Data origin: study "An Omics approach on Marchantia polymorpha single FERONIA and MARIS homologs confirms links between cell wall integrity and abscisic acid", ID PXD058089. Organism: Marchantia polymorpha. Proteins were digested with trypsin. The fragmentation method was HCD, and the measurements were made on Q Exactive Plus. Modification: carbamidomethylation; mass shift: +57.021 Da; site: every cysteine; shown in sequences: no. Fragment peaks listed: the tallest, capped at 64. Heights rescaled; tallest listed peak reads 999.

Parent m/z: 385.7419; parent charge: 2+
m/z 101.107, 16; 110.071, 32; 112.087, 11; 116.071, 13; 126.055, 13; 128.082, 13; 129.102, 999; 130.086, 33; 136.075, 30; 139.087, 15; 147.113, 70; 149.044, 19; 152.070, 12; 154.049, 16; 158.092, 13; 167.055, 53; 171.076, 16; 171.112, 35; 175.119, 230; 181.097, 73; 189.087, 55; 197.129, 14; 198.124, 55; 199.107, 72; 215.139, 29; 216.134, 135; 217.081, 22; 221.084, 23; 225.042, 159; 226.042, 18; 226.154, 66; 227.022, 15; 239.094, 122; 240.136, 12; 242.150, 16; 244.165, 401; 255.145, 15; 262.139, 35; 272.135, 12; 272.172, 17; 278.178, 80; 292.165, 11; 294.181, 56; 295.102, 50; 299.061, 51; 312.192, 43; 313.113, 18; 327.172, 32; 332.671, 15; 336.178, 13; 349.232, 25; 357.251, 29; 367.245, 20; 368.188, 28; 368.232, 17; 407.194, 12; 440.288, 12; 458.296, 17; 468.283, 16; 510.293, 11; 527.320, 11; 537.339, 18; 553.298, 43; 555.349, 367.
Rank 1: SKPTIPK
How sure: secure
PTMs: none
Chemical formula: C35H63N9O10
Theoretical neutral mass: 769.4698 Da
Mass error: -0.7 ppm
Share of listed intensity explained: 62%
Cleavages seen: 5 of 6
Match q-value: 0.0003
Precursor neutral mass: 769.469 Da
Order taken from the database: S1-K2
Peaks accounted for: y1-H2O = 129.10, y2 = 244.17, y5 = 555.35, b2 = 216.13, y5++ = 278.18, b2-NH3 = 199.11, y1 = 147.11, y2-H2O = 226.15, int PTI-H2O = 294.18, b2-H2O = 198.12, int PTI = 312.19, y1-NH3 = 130.09, y3 = 357.25, y5-H2O = 537.34, y4 = 458.30, Imm-K = 101.11, y4-H2O = 440.29, b5-NH3 = 510.29, b5 = 527.32